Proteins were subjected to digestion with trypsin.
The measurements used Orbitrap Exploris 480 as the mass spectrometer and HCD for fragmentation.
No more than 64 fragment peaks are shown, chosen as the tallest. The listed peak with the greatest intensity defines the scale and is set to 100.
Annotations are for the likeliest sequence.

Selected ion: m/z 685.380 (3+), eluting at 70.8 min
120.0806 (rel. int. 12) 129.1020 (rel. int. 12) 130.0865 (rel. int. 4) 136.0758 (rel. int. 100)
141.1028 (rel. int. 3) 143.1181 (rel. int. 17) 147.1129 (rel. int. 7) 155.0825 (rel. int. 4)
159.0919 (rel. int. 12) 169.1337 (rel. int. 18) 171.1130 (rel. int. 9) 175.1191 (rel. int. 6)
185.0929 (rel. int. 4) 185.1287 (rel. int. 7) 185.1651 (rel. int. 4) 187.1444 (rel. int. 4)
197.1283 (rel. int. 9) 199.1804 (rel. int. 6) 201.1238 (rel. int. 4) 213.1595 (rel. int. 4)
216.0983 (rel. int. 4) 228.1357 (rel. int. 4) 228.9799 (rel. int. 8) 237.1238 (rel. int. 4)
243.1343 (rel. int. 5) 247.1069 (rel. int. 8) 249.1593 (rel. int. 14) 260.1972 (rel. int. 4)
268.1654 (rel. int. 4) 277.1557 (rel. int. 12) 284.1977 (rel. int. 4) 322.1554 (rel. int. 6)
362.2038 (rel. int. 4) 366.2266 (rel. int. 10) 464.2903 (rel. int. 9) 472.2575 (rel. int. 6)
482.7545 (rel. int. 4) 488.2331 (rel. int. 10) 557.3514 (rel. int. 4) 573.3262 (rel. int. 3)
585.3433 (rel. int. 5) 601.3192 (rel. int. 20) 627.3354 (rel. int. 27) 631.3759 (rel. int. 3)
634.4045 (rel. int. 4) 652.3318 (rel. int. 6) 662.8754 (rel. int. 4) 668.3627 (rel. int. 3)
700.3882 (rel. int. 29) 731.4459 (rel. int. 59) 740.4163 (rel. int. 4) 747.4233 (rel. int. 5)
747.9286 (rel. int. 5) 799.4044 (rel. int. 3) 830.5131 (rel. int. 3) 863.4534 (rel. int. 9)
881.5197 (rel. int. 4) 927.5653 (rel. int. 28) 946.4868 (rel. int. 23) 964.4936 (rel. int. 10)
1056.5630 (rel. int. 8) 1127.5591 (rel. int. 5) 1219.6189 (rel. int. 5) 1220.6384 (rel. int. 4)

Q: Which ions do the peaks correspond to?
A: y_1 +K (147.1129), y_2 +I (260.1972), y_4 +FG (464.2903), y_7 +PGI (731.4459), y_7^2 (366.2266), y_8 +V (830.5131), y_9 +P (927.5653), b_6 (700.3882), b_7 +Y (863.4534), b_8 +T (964.4936), b_8^2 (482.7545), b_9 +Y (1127.5591), y_1-18 (129.1020), y_1-17 (130.0865), b_8-18 (946.4868), int. PG (155.0825), int. PV-28 (169.1337), int. PV (197.1283), int. EI (243.1343), int. IY-28 (249.1593), int. PGI (268.1654), int. IY (277.1557), int. PGIFG (472.2575), int. PGIFGI (585.3433), F immonium (120.0806), Y immonium (136.0758)

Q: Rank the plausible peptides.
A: DKTEIIYTYPVPGIFGIK [near certain]
Likely interfering peptide: GIVSQYDGANLTIWYSTQIPHFAR [z=4] - b_2 (171.1130), y_1 (175.1191), y_5 (627.3354), y_6 (740.4163), y_9 (1056.5630), y_10 (1219.6189)